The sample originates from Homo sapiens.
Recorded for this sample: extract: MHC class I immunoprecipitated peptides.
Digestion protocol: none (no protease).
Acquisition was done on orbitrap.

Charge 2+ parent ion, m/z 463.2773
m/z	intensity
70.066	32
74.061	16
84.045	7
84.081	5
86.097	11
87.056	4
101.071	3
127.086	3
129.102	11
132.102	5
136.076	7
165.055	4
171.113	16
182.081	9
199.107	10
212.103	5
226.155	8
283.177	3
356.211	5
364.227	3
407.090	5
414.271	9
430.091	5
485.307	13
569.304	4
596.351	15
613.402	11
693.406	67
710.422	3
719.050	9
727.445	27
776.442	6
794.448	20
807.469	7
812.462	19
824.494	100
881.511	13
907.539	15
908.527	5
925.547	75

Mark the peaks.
[(132.102, "y1 +L"), (414.271, "y4 +GPK"), (485.307, "y5 +A"), (613.402, "y6 +K"), (727.445, "y7 +N"), (364.227, "y7^2"), (824.494, "y8 +P"), (199.107, "b2 +TP"), (569.304, "b6"), (794.448, "b8 +PK"), (710.422, "y7-NH3"), (807.469, "y8-NH3"), (776.442, "b8-H2O"), (74.061, "a1"), (171.113, "a2"), (925.547, "precursor"), (212.103, "internal PN"), (226.155, "internal PK"), (283.177, "internal GPK"), (70.066, "immonium P"), (84.081, "immonium K-NH3"), (86.097, "immonium L/I"), (87.056, "immonium N")]

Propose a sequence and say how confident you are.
{"TPNKAGPKL": 0.99}

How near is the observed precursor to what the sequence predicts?
+0.8 ppm, based on a calculated m/z of 463.2769.